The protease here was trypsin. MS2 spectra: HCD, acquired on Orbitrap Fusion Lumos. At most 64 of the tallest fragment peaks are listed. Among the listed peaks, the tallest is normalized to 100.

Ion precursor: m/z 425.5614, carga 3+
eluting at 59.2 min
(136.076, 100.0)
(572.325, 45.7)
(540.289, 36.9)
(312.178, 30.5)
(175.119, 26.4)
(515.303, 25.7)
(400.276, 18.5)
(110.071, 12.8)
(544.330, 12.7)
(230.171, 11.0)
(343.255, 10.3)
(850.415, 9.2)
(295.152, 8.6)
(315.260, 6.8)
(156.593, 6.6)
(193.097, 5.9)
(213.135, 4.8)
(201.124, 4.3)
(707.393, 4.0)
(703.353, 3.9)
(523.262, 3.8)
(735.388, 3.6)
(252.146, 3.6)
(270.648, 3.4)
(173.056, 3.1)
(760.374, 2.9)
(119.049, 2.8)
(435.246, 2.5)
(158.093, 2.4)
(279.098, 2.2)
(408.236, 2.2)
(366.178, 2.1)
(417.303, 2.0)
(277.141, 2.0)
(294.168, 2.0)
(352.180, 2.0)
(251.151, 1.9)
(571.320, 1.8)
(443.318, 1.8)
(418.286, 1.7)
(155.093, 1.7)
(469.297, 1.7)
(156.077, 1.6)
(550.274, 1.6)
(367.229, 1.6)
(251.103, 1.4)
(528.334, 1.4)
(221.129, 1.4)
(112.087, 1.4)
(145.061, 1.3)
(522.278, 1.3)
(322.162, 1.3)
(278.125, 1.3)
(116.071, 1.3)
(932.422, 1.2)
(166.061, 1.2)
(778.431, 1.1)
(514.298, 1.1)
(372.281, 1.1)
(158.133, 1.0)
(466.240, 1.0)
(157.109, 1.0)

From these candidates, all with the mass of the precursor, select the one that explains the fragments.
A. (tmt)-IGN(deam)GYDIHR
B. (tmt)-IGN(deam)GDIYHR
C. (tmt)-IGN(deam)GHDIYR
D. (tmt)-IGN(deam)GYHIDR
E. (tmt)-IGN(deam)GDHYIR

(tmt)-IGN(deam)GYDIHR, listed as A. Ion matches (b and y): 16 for A, 11 for B, 9 for C, 12 for D and 9 for E.

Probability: 99%
Interpreted peaks:
  136.08 imm. Y
  572.33 b4
  540.29 y4
  312.18 y2
  175.12 y1
  515.30 b3
  400.28 b2
  110.07 imm. H
  544.33 a4
  230.17 whole tag
  343.26 b1
  850.42 b6
  295.15 y2-NH3
  315.26 a1
  156.59 y2++
  213.14 y3++
  707.39 a5
  703.35 y5
  523.26 y4-NH3
  735.39 b5
  270.65 y4++
  173.06 int(GN(deam))
  760.37 y6
  158.09 y1-NH3
  279.10 int(YD)
  408.24 y3-NH3
  366.18 int(DIH)
  294.17 y2-H2O
  352.18 y5++
  251.15 int(IH)
  251.10 int(YD-CO)
  112.09 imm. R-NH3
  145.06 int(GN(deam)-CO)
  522.28 y4-H2O
  932.42 y8
  372.28 a2
  157.11 y1-H2O